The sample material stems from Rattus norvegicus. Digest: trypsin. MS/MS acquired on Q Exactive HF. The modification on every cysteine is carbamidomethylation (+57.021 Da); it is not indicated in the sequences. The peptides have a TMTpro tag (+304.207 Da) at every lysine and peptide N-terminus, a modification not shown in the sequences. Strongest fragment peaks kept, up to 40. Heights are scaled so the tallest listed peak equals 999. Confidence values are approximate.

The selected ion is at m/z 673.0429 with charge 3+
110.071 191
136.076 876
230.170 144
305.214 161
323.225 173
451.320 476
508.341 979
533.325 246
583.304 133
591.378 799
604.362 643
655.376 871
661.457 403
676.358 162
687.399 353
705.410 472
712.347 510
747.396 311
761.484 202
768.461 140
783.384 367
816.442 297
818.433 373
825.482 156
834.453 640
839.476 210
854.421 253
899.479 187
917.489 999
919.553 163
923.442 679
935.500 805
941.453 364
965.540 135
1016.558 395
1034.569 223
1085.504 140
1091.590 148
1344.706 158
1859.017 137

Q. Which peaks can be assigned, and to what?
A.
- y_1 +K, 451.320
- y_2 +G, 508.341
- y_3 +M[Oxidation], 655.376
- y_4 +I, 768.461
- y_5 +G, 825.482
- b_2 +DI, 533.325
- b_3 +A, 604.362
- b_4 +T, 705.410
- b_5 +E, 834.453
- b_6 +T, 935.500
- b_7 +V, 1034.569
- b_8 +G, 1091.590
- y_3-CH4SO, 591.378
- y_5-CH4SO, 761.484
- y_7-CH4SO, 919.553
- y_7-H2O, 965.540
- b_4-H2O, 687.399
- b_5-H2O, 816.442
- b_6-H2O, 917.489
- b_7-H2O, 1016.558
- whole tag, 305.214

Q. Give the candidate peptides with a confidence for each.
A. DIATETVGTGIM[Oxidation]GK [99%]

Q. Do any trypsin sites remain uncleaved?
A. There are none.

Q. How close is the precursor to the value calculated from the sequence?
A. The error is +0.5 ppm, given a calculated m/z of 673.0426.

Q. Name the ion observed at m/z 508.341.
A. The ion at m/z 508.341 is y_2, corresponding to the last 2 residues (GK), charge 1+.

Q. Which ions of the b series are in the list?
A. b2, b3, b4, b5, b6, b7 and b8.